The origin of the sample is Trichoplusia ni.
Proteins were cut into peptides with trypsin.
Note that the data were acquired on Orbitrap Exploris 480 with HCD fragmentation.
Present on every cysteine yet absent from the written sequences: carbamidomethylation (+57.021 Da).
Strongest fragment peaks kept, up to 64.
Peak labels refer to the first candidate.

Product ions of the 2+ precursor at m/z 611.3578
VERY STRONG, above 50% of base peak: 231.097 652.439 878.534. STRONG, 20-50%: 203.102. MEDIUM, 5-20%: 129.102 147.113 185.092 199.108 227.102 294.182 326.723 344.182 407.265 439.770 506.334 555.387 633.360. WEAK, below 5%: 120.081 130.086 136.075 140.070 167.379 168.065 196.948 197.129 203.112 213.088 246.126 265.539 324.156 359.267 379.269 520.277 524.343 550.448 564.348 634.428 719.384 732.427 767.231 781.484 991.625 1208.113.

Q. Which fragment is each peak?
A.
y(1): 147.113
y(3): 359.267
y(5): 555.387
y(6): 652.439
y(6)^2: 326.723
y(7): 781.484
y(8): 878.534
y(8)^2: 439.770
y(9): 991.625
b(2): 231.097
b(3): 344.182
y(1)-H2O: 129.102
y(1)-NH3: 130.086
b(2)-H2O: 213.088
a(2): 203.102
int PV: 197.129
int PE-CO: 199.108
int PE: 227.102
int PPV: 294.182
int PEP: 324.156
int PPVI: 407.265
int PPVIV: 506.334
int PEPPV: 520.277
int PEPPVI: 633.360

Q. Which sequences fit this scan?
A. TEIPEPPVIVK (0.99)

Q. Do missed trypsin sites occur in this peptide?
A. Zero.

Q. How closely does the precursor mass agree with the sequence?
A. m/z calculated: 611.3581. Resulting error: -0.5 ppm.

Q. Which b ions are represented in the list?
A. b2 and b3.